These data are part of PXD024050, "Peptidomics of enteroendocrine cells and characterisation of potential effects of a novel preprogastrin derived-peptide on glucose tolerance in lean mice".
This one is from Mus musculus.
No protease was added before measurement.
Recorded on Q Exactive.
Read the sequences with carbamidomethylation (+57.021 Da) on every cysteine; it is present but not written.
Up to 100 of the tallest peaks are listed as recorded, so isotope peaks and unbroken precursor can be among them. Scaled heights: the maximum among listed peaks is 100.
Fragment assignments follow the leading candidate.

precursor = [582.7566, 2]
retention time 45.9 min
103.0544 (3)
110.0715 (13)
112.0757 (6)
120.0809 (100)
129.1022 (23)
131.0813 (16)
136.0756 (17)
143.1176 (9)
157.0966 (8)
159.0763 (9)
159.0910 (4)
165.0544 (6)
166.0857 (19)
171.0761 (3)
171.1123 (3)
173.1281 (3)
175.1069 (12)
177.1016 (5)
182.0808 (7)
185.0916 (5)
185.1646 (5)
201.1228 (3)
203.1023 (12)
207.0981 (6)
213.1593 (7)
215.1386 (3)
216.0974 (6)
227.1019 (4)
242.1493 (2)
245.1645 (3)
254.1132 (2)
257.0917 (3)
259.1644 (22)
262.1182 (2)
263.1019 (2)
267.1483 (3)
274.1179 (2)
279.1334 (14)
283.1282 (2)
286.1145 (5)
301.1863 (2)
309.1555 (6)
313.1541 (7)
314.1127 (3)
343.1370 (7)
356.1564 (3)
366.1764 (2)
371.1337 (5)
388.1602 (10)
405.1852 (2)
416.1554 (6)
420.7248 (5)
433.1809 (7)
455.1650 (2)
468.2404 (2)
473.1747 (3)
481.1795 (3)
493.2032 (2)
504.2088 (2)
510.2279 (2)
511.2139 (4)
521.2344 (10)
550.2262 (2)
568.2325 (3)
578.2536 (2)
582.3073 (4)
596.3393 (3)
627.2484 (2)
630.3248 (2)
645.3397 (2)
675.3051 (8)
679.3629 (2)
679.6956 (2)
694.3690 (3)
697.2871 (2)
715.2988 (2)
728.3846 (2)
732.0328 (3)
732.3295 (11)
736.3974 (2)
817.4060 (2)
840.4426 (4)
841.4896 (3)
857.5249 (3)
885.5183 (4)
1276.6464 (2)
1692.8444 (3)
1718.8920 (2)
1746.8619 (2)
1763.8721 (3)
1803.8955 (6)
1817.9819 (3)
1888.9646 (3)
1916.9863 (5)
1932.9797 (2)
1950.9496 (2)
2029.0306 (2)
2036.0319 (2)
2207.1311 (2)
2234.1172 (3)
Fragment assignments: {"120.0809": "imm. F", "166.0857": "y1", "262.1182": "y2-H2O", "263.1019": "y2-NH3", "286.1145": "b4", "309.1555": "internal GPGP", "356.1564": "internal PGSN", "405.1852": "a5", "416.1554": "b5-NH3", "433.1809": "b5", "473.1747": "b6-NH3", "504.2088": "y5-NH3", "510.2279": "internal PGPGSN", "521.2344": "y5", "578.2536": "y6", "627.2484": "b8-NH3", "675.3051": "y7", "715.2988": "y8-NH3", "732.3295": "y8"}
Interpretation: GGGNFGPGPGSNF
ID confidence: 0.99
Elemental formula: C51H69N15O17; Monoisotopic mass: 1163.4996 Da; Mass error: -0.8 ppm; Protein match: Heterogeneous nuclear ribonucleoproteins A2/B1 (Hnrnpa2b1, O88569); Observed mass: 1163.499 Da; Stretches of unproven order: G1-N4, P9-N12